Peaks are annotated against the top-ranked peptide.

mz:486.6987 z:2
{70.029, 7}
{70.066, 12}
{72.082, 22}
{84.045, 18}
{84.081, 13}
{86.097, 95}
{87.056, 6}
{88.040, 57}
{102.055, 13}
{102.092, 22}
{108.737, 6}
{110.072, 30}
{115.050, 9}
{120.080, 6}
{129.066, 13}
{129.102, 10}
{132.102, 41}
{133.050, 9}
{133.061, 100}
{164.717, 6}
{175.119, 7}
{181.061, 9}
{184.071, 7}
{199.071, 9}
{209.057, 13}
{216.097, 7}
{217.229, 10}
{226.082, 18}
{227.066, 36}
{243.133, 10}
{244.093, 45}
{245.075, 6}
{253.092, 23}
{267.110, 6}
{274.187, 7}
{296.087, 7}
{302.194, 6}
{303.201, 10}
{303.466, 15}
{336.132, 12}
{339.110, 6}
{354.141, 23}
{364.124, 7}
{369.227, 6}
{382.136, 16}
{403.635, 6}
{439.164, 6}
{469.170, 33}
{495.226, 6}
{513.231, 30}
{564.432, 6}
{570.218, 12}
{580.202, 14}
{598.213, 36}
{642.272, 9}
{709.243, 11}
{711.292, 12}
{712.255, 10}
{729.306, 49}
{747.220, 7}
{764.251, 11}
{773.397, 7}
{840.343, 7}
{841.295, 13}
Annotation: 132.102 = y1 | 513.231 = y4 | 642.272 = y5 | 729.306 = y6 | 244.093 = b2 | 712.255 = b6 | 841.295 = b7 | 243.133 = y2-H2O | 495.226 = y4-H2O | 711.292 = y6-H2O | 840.343 = y7-NH3 | 226.082 = b2-H2O | 227.066 = b2-NH3 | 580.202 = b5-NH3 | 88.040 = a1 | 216.097 = a2 | 245.075 = internal DE | 253.092 = internal HD | 267.110 = internal EH | 336.132 = internal SEH-H2O | 354.141 = internal SEH | 364.124 = internal EHD-H2O | 382.136 = internal EHD | 469.170 = internal SEHD | 84.045 = E-H2O immonium | 86.097 = L/I immonium | 102.055 = E immonium | 110.072 = H immonium
Peptide: DQSEHDEL
How sure: 99%
Competing matches: nothing close
Modifications: none
Formula: C38H57N11O19
Precursor error: -0.4 ppm
Intensity explained: 59%
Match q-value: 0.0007
Taxon: Drosophila melanogaster
Measured neutral mass: 971.383 Da

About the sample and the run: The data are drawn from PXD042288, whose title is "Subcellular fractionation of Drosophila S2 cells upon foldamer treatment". Species sampled: Drosophila melanogaster. Experimental condition: material: cultured cells; medium: Schneider's Drosophila medium; time: 48 h. Peptides were produced with trypsin as the protease. For these measurements the instrument was Q Exactive HF and fragmentation was done by HCD.